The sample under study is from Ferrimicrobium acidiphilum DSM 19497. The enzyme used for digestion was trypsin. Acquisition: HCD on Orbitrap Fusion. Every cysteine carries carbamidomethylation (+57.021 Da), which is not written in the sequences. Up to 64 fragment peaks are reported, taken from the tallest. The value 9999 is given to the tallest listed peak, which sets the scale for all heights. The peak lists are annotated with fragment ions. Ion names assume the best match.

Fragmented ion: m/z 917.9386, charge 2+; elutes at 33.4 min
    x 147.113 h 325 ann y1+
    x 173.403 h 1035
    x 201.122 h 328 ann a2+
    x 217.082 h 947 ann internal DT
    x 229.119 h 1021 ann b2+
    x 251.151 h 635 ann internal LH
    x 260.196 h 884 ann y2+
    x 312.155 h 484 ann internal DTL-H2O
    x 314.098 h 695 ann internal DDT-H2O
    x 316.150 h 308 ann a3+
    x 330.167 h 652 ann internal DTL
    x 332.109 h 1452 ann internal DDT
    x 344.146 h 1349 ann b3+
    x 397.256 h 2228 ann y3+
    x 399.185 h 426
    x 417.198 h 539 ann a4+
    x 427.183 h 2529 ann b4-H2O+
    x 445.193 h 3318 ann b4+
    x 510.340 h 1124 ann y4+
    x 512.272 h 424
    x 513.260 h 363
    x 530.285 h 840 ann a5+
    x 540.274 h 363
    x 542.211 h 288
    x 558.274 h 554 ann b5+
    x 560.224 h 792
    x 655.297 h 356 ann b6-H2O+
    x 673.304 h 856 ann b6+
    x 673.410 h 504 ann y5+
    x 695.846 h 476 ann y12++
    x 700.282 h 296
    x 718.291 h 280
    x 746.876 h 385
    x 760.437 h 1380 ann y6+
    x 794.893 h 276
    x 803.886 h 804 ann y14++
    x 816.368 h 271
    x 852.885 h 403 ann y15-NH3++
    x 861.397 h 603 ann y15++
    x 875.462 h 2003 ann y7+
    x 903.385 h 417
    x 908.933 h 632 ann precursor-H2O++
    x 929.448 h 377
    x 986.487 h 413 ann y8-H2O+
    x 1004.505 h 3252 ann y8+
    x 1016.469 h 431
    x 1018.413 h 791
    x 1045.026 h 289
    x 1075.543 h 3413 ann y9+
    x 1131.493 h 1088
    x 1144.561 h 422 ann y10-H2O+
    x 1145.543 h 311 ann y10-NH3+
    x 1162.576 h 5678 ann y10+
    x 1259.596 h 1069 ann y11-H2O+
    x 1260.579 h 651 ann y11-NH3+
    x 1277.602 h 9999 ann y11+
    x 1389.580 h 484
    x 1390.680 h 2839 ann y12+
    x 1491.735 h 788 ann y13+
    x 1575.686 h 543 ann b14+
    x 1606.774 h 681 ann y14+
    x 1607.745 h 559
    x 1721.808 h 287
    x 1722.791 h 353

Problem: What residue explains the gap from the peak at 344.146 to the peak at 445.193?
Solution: The spacing of 101.047 matches threonine (T), whose residue mass is 101.048.

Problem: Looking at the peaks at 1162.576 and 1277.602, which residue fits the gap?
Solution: Between the peaks lies a gap of 115.026, matching asparagine (N) with deamidation, for which the residue mass is 115.027.

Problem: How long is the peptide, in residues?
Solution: The peptide is 16 residues long.

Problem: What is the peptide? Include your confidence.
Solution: IDDTLN[+0.9840]SAEDSYLHLK
Estimated confidence: confident
Other candidates: none